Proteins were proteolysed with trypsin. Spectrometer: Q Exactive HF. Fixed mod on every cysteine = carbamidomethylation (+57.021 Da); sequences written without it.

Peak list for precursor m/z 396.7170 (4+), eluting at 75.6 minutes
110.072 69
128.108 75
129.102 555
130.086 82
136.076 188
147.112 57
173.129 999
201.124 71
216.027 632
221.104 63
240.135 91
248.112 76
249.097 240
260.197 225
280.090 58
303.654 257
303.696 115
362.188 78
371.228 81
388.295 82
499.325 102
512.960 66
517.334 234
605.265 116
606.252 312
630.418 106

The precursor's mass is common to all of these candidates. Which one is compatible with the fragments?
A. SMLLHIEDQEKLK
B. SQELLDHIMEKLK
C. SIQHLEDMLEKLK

It's C: SIQHLEDMLEKLK.

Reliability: near certain, 99%
Labelled peaks: 110.072 imm(H); 129.102 y1-H2O; 130.086 y1-NH3; 147.112 y1; 173.129 a2; 201.124 b2; 260.197 y2; 371.228 internal LEK; 388.295 y3; 499.325 y4-H2O; 517.334 y4; 630.418 y5